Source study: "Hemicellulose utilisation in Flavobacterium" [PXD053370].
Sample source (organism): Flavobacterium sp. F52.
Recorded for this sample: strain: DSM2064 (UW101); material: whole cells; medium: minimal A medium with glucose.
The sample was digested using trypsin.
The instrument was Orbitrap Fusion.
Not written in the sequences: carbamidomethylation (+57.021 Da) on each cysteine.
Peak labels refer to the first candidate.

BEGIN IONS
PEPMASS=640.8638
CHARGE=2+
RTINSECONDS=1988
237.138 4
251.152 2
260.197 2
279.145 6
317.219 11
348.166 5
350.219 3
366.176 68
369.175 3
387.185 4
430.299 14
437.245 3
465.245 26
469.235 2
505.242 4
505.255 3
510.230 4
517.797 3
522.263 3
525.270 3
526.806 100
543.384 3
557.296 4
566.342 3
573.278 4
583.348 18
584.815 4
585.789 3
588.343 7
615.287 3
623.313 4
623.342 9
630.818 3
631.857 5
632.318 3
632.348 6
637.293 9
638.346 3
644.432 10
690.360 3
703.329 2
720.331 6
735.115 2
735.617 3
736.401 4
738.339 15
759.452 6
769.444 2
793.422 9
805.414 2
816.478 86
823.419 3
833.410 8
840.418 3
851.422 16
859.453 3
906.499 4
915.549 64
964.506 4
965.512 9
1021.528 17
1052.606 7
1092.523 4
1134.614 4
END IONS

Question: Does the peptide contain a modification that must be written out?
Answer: Nope.

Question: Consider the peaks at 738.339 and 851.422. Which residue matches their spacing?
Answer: Observed difference: 113.083. Matching residue: leucine or isoleucine (L/I). Residue mass: 113.084.

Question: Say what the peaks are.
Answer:
| m/z | ion |
|---|---|
| 260.197 | y2 +IK |
| 317.219 | y3 +G |
| 430.299 | y4 +I |
| 543.384 | y5 +I |
| 644.432 | y6 +T |
| 759.452 | y7 +D |
| 816.478 | y8 +G |
| 915.549 | y9 +V |
| 1052.606 | y10 +H |
| 526.806 | y10++ |
| 583.348 | y11++ +I |
| 366.176 | b3 +DIH |
| 465.245 | b4 +V |
| 522.263 | b5 +G |
| 637.293 | b6 +D |
| 738.339 | b7 +T |
| 851.422 | b8 +I |
| 964.506 | b9 +I |
| 1021.528 | b10 +G |
| 1134.614 | b11 +I |
| 517.797 | y10-H2O++ |
| 348.166 | b3-H2O |
| 720.331 | b7-H2O |
| 833.410 | b8-H2O |
| 631.857 | parent-H2O++ |
| 632.348 | parent-NH3++ |
| 350.219 | internal-IHV |
| 387.185 | internal-GDTI |

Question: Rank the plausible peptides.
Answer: DIHVGDTIIGIK, secure, 99%

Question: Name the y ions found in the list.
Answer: y2, y3, y4, y5, y6, y7, y8, y9, y10 and y11.

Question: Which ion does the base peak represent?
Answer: The peak at m/z 526.806 is y10++: the last 10 residues (HVGDTIIGIK), charge 2+.